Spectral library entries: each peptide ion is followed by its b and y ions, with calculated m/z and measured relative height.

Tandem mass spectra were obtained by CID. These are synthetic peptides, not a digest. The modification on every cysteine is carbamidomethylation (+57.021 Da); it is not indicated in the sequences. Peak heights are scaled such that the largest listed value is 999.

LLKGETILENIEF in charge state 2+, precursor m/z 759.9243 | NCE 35
[1353.76, 70] [b12]  [1292.67, 140] [y11]  [1224.72, 999] [b11]  [1164.58, 120] [y10]  [1111.64, 320] [b10]
[1107.56, 20] [y9]  [997.59, 629] [b9]  [978.51, 110] [y8]  [877.47, 100] [y7]  [868.55, 629] [b8]
[764.38, 10] [y6]  [703.38, 110] [y12++]  [677.38, 549] [b12++]  [651.30, 240] [y5]  [646.84, 110] [y11++]
[642.38, 340] [b6]  [612.86, 420] [b11++]  [556.32, 200] [b10++]  [541.33, 250] [b5]  [522.26, 110] [y4]
[499.30, 50] [b9++]  [412.29, 20] [b4]  [408.21, 50] [y3]  [355.27, 50] [b3]  [321.69, 10] [b6++]
[295.13, 140] [y2]  [227.18, 20] [b2]

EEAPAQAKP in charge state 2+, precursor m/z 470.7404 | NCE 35
[825.41, 303] [b8]  [697.32, 151] [b7]  [682.39, 242] [y7]  [626.28, 76] [b6]  [611.35, 741] [y6]
[514.30, 151] [y5]  [498.22, 30] [b5]  [443.26, 227] [y4]  [427.18, 91] [b4]  [413.21, 136] [b8++]
[406.22, 30] [y8++]  [341.70, 288] [y7++]  [330.13, 136] [b3]  [315.20, 500] [y3]  [306.18, 999] [y6++]
[259.09, 121] [b2]  [244.17, 590] [y2]

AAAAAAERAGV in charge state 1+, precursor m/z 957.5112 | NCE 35
[886.47, 40] [y10]  [840.43, 220] [b10]  [815.44, 120] [y9]  [783.41, 170] [b9]  [744.40, 130] [y8]
[712.37, 999] [b8]  [673.36, 110] [y7]  [602.33, 70] [y6]  [556.27, 150] [b7]  [531.29, 40] [y5]
[427.23, 120] [b6]  [402.25, 460] [y4]  [356.19, 160] [b5]  [285.16, 40] [b4]

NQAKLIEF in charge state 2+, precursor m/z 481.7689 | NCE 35
[797.45, 769] [b7]  [720.43, 999] [y6]  [668.41, 629] [b6]  [649.39, 170] [y5]  [555.32, 80] [b5]
[521.30, 50] [y4]  [442.24, 40] [b4]  [424.75, 230] [y7++]  [408.21, 60] [y3]  [399.23, 370] [b7++]
[334.71, 20] [b6++]  [314.15, 120] [b3]  [295.13, 190] [y2]  [278.17, 70] [b5++]  [243.11, 470] [b2]
[166.09, 370] [y1]